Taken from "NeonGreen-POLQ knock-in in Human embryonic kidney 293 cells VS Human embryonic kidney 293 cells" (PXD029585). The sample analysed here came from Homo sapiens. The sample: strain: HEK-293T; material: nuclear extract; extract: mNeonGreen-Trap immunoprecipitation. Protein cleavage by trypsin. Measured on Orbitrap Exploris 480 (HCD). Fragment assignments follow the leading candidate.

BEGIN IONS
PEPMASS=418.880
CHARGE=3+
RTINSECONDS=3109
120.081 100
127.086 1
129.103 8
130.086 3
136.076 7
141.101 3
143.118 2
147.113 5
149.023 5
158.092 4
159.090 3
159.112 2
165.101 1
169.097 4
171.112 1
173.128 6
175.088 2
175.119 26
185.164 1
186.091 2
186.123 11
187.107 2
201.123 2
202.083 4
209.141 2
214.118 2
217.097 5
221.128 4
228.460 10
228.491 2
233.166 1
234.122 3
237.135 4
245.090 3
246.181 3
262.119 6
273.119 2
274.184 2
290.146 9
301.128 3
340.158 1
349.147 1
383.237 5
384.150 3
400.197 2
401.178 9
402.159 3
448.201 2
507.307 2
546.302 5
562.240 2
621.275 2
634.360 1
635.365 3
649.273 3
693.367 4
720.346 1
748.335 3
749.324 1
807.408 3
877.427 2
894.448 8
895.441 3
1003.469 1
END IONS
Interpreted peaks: immonium F (120.081), y1-H2O (129.103), y1-NH3 (130.086), immonium Y (136.076), y1 (147.113), internal-VS-CO (159.112), internal-VS-H2O (169.097), internal-NV-CO (186.123), internal-VS (187.107), internal-SN (202.083), internal-NV (214.118), a2 (234.122), internal-HV (237.135), b2-NH3 (245.090), y2 (246.181), b2 (262.119), internal-YH (301.128), internal-SNF (349.147), y3 (383.237), internal-YHV (400.197), y4 (546.302), internal-NFYH (562.240), y5 (693.367), y6 (807.408), y7-NH3 (877.427), y7 (894.448)
Proposed peptides: {"FNVSNFYHVK": 0.99}
Mods: none
Molecular formula: C60H83N15O15
Theoretical neutral mass: 1253.6193 Da
Share of listed intensity explained: 60%